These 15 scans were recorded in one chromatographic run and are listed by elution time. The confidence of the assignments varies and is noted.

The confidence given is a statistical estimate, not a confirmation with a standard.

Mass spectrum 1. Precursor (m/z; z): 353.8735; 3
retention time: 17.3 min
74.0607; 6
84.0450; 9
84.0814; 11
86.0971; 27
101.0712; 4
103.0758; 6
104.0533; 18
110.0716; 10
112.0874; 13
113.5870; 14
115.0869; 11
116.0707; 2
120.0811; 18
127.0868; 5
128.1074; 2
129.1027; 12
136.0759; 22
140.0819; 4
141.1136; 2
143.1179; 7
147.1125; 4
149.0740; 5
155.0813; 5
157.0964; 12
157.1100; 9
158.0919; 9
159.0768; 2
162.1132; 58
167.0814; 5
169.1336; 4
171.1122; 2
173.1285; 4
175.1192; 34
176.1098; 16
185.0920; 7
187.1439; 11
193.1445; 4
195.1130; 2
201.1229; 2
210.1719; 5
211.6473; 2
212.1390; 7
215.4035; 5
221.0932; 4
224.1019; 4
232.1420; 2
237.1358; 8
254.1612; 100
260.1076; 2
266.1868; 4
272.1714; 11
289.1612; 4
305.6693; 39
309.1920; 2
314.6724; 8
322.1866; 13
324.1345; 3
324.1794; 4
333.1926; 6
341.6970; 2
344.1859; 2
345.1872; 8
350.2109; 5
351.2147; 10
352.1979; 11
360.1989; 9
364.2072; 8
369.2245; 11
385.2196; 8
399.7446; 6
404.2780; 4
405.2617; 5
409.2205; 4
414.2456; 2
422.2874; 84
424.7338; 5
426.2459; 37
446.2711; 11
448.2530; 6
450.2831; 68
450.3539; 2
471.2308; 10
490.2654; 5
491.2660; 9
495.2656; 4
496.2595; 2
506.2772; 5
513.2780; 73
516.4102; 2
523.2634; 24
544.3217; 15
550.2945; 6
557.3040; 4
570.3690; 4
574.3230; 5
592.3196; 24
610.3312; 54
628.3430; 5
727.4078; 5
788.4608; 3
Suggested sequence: no reliable match

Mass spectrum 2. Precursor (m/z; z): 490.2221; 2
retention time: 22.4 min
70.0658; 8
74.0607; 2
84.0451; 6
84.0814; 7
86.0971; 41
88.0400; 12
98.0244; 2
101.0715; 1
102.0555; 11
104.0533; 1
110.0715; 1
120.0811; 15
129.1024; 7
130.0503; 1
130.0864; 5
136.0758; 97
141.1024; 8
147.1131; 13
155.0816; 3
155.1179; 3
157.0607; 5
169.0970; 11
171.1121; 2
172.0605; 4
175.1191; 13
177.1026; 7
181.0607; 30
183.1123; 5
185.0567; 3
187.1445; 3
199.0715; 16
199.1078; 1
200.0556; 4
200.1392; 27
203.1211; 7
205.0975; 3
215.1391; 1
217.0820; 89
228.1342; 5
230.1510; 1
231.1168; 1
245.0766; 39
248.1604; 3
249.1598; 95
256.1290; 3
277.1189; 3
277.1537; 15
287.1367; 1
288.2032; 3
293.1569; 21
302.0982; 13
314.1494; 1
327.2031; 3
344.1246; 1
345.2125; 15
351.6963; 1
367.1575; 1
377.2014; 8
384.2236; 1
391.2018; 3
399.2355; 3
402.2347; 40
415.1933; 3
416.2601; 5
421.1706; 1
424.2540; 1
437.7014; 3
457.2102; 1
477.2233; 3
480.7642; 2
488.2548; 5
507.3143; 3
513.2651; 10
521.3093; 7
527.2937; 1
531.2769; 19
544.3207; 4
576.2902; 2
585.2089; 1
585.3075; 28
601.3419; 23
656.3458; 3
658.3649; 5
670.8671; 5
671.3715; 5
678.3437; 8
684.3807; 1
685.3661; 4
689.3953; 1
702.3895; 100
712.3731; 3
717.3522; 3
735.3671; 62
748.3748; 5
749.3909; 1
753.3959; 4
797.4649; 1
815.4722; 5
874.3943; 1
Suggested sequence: none found
Seems to contain ions of: YITGQQIR, charge 2, m/z 489.77; its peaks: y1 at 175.1191, b2 at 277.1537, y2 at 288.2032, y3 at 416.2601, y4 at 544.3207, y5 at 601.3419, y6 at 702.3895, y7 at 815.4722

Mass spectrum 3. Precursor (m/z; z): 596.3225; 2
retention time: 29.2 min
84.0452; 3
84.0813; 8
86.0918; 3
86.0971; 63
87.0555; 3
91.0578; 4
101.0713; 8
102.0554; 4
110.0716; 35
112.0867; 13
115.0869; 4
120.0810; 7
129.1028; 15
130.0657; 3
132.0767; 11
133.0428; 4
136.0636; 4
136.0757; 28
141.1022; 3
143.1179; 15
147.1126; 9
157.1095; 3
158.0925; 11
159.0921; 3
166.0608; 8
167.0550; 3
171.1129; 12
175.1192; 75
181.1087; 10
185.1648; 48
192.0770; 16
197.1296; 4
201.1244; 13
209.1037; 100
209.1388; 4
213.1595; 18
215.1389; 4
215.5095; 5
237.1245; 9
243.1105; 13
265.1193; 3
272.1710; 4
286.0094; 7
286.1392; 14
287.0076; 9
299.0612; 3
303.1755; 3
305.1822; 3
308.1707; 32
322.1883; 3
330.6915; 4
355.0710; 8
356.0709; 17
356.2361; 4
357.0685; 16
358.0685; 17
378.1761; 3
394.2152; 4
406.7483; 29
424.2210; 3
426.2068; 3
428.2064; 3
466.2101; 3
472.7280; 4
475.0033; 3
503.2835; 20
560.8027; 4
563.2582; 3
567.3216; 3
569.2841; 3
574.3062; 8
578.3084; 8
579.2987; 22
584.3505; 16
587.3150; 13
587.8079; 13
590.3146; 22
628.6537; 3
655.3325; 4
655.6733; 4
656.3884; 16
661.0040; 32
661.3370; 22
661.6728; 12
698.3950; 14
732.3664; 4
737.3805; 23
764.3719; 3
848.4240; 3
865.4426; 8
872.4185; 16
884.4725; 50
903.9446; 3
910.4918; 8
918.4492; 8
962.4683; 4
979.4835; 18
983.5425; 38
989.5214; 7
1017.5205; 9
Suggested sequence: AHVWNPALGAR (fairly high, 95%)
Share of listed intensity explained: 41%
Species: Frankia alni
Annotation: b2 at 209.1037, y1 at 175.1192, imm. L/I at 86.0971, y8 at 884.4725, y9 at 983.5425, imm. H at 110.0716, b3 at 308.1707, y6 at 584.3505, y7 at 698.3950, p-H2O(2+) at 587.3150, imm. R-NH3 at 112.0867, p-NH3(2+) at 587.8079, y1-NH3 at 158.0925, a2 at 181.1087, b10 at 1017.5205, y10(2+) at 560.8027, imm. W at 159.0921, imm. N at 87.0555, y3 at 303.1755, y1-H2O at 157.1095, y6-NH3 at 567.3216
Apparently also in the isolation window: LVNQFSPTSAK, charge 2, m/z 596.32; its peaks: y1 at 147.1126, b2 at 213.1595, y3 at 305.1822, y5 at 503.2835, y6 at 590.3146, y7 at 737.3805, y8 at 865.4426, y9 at 979.4835

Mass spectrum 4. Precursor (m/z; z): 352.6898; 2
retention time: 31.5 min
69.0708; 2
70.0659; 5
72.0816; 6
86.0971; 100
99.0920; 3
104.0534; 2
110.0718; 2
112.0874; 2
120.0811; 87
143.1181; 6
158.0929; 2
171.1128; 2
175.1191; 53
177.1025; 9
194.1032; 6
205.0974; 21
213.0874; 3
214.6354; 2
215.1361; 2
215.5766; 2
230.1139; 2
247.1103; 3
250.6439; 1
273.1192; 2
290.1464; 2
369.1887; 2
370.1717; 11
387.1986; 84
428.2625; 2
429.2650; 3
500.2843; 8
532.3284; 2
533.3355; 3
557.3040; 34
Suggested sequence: no peptide assigned

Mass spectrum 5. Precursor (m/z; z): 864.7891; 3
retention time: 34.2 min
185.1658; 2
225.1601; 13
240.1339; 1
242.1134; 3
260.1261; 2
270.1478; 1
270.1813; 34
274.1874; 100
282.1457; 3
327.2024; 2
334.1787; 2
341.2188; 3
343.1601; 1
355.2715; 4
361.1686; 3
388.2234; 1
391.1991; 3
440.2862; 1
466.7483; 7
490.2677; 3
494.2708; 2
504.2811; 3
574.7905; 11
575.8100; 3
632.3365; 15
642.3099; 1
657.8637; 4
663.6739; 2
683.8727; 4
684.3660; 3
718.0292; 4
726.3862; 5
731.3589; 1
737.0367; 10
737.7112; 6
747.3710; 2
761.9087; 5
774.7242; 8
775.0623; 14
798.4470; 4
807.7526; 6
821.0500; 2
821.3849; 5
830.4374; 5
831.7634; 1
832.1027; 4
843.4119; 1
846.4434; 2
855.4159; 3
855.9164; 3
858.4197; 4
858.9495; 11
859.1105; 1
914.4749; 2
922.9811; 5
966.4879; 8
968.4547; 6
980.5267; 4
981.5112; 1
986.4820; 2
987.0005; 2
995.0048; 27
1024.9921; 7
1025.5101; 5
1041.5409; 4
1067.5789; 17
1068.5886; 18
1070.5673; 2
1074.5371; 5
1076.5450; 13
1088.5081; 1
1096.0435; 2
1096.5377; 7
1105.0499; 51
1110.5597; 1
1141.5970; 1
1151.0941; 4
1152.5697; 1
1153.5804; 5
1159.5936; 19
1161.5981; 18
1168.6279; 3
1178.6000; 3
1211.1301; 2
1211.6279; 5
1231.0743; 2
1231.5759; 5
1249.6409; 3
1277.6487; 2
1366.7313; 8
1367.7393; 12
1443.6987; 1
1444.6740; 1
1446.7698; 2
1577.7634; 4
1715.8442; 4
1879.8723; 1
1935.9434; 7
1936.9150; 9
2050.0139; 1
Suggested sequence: none found

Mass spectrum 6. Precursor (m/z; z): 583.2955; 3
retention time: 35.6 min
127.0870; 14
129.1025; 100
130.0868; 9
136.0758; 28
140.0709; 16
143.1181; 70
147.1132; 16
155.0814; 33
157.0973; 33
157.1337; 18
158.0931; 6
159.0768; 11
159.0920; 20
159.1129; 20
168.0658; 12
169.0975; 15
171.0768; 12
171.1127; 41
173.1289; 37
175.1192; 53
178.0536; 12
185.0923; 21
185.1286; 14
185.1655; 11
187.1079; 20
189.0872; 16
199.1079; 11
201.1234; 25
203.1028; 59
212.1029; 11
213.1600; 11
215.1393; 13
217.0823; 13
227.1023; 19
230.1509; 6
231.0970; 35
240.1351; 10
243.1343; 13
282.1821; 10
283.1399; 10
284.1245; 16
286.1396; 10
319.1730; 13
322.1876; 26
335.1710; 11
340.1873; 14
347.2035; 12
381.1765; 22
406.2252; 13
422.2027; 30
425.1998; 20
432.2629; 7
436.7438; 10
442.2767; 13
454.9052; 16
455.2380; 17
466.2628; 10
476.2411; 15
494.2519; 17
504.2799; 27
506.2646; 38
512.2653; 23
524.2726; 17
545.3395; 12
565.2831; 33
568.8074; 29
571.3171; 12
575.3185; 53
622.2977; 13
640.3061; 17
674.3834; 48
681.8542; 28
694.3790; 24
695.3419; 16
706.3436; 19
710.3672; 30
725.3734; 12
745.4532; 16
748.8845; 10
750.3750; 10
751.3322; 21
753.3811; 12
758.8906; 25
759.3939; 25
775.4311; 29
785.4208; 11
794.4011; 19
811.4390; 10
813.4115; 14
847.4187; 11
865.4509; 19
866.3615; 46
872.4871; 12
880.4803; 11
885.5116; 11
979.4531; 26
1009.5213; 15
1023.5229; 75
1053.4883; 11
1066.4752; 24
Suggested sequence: no reliable match
Seems to contain ions of: TEPGPELPDHVVEATR, charge 3, m/z 582.96; its peaks: y1 at 175.1192, b2 at 231.0970, y3 at 347.2035, y5 at 575.3185, y6 at 674.3834, y7 at 811.4390, y9 at 1023.5229

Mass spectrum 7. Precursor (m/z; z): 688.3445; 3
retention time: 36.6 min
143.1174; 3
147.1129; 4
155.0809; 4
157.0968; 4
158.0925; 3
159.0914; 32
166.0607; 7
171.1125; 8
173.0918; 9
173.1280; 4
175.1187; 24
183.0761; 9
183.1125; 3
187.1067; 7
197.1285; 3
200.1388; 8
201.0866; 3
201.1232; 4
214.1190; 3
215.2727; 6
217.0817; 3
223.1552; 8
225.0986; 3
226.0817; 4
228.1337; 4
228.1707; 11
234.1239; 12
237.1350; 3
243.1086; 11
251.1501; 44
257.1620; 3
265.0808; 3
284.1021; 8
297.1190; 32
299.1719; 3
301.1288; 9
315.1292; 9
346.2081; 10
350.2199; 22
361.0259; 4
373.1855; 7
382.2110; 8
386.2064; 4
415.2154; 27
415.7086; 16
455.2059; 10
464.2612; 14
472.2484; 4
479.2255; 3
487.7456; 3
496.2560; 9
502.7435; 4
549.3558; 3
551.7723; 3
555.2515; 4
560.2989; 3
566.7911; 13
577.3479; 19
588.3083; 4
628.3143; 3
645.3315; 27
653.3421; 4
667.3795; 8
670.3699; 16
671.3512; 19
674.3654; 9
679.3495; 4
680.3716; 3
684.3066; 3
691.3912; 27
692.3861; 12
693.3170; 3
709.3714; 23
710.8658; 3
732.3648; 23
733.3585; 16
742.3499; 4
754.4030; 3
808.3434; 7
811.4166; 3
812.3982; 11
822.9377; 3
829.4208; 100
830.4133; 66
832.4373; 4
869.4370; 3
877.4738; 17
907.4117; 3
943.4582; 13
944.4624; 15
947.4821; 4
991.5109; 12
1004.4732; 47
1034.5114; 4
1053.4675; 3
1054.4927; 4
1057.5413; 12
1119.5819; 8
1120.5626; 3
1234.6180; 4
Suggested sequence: no confident match
Seems to contain ions of: LHVNLNWNQNPSGGQQQK, charge 3, m/z 688.01; its peaks: y1 at 147.1129, b2 at 251.1501, b3 at 350.2199, b4 at 464.2612, b5 at 577.3479, y5 at 588.3083, y6 at 645.3315, b6 at 691.3912, y7 at 732.3648, y8 at 829.4208, b7 at 877.4738, y9 at 943.4582, b8 at 991.5109

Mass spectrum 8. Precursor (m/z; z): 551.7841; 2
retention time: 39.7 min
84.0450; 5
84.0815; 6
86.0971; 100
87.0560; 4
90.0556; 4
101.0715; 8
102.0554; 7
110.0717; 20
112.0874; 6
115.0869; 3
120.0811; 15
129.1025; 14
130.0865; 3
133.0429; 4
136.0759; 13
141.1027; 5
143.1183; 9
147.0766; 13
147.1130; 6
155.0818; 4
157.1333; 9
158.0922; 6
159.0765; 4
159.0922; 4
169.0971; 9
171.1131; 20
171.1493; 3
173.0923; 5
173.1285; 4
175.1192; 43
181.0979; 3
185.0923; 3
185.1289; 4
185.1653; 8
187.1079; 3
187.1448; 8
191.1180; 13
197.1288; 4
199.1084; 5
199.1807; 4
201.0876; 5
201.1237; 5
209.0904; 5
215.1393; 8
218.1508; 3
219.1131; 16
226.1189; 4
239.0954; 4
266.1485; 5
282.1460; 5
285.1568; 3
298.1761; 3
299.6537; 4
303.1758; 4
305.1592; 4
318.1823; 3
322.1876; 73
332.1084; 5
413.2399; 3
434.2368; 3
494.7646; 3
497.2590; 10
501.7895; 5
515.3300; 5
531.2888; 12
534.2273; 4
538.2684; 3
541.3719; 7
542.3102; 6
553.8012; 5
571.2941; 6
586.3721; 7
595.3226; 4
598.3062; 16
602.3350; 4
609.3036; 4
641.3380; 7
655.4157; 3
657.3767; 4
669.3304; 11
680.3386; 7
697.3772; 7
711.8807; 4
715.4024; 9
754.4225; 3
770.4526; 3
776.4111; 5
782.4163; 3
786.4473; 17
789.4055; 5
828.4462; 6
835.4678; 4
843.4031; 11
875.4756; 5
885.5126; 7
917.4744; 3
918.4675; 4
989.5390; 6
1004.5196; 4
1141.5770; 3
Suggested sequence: TGEHLAAYIGA (low, 60%)
Annotation: imm. L/I at 86.0971, internal HLA at 322.1876, imm. H at 110.0717, imm. Y at 136.0759, y2 at 147.0766, b8 at 843.4031, b7 at 680.3386, imm. E at 102.0554, imm. E-H2O at 84.0450, y1 at 90.0556, b2 at 159.0765, b6 at 609.3036, b6(2+) at 305.1592, b5 at 538.2684

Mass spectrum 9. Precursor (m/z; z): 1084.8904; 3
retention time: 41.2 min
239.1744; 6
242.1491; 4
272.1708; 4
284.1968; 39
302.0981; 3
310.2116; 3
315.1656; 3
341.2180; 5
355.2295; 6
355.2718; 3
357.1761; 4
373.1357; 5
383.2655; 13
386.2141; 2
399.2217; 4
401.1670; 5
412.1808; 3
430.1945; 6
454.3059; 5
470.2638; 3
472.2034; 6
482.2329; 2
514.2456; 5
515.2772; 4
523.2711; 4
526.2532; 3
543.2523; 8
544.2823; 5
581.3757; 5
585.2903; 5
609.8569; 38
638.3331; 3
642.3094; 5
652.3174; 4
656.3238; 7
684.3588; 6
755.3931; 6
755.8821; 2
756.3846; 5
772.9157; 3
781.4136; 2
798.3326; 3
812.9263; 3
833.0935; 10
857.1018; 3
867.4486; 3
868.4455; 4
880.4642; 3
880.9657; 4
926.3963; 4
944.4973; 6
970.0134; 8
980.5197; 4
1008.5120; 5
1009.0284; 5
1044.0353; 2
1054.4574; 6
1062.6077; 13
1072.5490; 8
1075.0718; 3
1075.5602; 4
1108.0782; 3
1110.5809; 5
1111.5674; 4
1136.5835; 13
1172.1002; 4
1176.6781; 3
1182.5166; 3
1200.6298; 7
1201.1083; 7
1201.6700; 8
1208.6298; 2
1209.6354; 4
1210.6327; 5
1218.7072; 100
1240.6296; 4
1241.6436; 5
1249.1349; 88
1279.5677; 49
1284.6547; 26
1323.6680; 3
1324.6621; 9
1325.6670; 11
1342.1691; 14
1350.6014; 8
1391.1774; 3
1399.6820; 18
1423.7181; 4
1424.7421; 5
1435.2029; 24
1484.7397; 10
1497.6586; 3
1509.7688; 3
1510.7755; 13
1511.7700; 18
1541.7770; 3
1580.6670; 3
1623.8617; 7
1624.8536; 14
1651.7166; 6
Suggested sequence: unidentified

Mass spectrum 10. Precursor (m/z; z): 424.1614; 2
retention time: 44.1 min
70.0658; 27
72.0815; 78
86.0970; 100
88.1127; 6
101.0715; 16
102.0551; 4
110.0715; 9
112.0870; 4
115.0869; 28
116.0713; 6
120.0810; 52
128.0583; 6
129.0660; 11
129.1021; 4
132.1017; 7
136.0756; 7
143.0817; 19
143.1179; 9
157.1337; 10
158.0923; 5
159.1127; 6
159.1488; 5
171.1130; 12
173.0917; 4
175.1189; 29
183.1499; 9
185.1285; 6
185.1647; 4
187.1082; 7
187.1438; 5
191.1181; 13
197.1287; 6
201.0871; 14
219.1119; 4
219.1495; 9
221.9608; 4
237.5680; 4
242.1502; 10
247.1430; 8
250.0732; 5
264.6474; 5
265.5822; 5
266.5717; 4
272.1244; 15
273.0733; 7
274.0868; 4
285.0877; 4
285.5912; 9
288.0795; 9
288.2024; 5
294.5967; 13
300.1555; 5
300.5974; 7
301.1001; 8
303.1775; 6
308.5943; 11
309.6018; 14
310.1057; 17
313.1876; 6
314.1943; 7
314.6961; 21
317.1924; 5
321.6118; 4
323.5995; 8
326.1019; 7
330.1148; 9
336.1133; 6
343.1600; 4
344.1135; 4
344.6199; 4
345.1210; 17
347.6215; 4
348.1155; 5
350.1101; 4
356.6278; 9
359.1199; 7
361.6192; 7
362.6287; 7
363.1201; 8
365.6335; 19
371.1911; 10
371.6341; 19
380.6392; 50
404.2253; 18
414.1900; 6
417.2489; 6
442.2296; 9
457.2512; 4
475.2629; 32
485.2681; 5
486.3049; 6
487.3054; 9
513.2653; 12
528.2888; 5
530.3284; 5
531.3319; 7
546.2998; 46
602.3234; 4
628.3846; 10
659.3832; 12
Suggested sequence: not identified

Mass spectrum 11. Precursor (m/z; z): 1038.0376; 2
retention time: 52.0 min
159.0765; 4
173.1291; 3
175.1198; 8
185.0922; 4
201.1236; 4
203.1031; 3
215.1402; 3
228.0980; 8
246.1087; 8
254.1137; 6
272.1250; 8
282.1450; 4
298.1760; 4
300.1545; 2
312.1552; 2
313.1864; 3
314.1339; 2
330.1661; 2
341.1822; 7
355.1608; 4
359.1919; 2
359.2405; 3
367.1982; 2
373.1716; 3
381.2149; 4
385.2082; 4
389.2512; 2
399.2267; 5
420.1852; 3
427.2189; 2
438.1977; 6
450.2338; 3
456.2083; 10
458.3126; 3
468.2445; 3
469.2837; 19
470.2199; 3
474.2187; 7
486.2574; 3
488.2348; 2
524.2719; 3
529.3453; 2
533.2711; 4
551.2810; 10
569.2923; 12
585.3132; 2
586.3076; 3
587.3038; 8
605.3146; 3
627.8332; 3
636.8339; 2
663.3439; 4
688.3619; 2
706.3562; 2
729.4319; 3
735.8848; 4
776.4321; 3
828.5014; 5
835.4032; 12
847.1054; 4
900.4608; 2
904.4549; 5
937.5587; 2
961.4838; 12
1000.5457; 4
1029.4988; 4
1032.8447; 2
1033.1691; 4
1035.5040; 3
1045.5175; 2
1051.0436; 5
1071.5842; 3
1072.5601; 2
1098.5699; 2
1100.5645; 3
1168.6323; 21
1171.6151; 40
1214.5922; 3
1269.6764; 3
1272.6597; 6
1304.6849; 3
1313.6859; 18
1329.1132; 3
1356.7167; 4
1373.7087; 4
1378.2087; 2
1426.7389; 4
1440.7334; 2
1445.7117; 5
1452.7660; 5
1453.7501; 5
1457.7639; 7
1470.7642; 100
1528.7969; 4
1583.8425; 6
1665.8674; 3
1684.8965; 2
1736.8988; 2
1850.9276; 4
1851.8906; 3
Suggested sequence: no peptide assigned
Seems to contain ions of: SASLEPTDIVHINAHATSTPAGDVAEAVALR, charge 3, m/z 1038.54; its peaks: b2 at 159.0765, y1 at 175.1198, b3 at 246.1087, b4 at 359.1919, y3 at 359.2405, b5 at 488.2348, y5 at 529.3453, y10 at 1000.5457, y11 at 1071.5842, y12 at 1168.6323, y13 at 1269.6764, y14 at 1356.7167, y15 at 1457.7639, y16 at 1528.7969, y18 at 1736.8988, y19 at 1850.9276

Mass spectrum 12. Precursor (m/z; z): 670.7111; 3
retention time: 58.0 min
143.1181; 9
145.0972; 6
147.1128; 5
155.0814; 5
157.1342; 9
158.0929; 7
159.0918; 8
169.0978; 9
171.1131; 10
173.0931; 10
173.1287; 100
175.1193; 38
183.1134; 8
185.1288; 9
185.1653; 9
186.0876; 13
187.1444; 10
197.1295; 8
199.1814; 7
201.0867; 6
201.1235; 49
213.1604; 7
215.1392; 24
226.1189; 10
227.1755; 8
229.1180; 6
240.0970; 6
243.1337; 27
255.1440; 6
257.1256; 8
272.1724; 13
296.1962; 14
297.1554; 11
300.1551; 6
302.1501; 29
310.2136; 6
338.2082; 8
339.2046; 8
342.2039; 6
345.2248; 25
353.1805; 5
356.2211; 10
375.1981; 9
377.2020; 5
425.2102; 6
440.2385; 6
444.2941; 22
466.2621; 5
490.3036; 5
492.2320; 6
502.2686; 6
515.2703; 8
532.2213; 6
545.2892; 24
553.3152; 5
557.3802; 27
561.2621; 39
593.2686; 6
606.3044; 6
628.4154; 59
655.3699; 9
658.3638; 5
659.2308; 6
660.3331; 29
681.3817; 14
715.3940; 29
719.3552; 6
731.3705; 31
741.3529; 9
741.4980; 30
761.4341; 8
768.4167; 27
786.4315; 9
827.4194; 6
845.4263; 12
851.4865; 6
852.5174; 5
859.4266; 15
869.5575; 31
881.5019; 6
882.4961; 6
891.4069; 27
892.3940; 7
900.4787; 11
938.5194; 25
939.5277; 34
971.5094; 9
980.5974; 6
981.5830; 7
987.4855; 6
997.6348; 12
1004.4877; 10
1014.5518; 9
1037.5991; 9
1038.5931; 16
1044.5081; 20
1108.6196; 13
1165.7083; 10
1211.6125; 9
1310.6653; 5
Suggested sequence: VTITSLDDPAQQLALVGLR (high, 99%)
Share of listed intensity explained: 33%
Species: Frankia alni
Annotation: a2 at 173.1287, y6 at 628.4154, b2 at 201.1235, y1 at 175.1193, y8 at 869.5575, y7 at 741.4980, y5 at 557.3802, y3 at 345.2248, y4 at 444.2941, b3-H2O at 296.1962, b8 at 845.4263, internal PAQ at 297.1554, y11 at 1165.7083, b2-H2O at 183.1134, y1-NH3 at 158.0929, y9-NH3 at 980.5974, b8-H2O at 827.4194
Apparently also in the isolation window: TVSPQLYIAVGISGAIQHR, charge 3, m/z 670.71; its peaks: y3 at 440.2385, y6 at 681.3817, y7 at 768.4167, y8 at 881.5019, y9 at 938.5194, y11 at 1108.6196

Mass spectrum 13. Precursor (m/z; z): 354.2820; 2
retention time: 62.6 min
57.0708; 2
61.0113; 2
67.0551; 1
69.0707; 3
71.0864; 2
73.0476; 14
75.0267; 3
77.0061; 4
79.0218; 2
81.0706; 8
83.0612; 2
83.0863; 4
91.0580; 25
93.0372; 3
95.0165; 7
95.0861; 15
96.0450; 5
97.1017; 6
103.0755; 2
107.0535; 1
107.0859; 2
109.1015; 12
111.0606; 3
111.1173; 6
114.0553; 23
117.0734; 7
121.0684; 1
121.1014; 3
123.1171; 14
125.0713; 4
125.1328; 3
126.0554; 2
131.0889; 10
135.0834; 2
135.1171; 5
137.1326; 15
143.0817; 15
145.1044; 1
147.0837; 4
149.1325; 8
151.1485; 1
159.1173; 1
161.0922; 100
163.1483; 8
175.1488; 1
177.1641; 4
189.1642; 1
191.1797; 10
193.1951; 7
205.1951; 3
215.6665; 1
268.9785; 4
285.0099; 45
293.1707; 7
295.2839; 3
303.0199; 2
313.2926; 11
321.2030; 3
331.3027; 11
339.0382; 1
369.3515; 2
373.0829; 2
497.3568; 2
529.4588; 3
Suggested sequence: unidentified

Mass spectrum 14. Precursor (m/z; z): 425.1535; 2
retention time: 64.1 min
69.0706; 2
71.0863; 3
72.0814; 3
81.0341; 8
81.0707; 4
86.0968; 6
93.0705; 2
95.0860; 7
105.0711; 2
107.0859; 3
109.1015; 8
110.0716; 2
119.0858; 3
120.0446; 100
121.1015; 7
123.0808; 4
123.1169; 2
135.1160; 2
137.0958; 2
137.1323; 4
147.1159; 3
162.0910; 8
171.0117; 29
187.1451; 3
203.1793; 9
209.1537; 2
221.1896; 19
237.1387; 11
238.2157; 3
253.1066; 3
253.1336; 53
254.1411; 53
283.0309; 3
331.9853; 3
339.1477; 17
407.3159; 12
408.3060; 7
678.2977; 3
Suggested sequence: not identified

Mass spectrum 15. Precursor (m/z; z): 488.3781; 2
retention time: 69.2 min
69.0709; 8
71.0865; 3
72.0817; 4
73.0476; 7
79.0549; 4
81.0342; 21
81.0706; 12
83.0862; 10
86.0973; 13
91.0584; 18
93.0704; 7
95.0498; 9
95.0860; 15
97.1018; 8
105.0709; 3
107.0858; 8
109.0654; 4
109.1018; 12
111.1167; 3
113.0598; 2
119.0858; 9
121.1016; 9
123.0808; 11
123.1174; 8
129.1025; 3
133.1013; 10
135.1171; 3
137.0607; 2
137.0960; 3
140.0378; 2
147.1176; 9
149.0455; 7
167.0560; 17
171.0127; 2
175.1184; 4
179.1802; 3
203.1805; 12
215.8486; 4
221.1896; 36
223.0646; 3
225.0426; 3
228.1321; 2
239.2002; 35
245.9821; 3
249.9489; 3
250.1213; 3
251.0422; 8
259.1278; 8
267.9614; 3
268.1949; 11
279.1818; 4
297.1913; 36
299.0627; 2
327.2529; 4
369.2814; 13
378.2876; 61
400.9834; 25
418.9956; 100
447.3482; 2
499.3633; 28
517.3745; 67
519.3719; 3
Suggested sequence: not identified

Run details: Source organism: Frankia alni ACN14a. Experimental condition: strain: ACN14a. Proteins were cut into peptides with trypsin. Measurements were performed with Q Exactive as the instrument.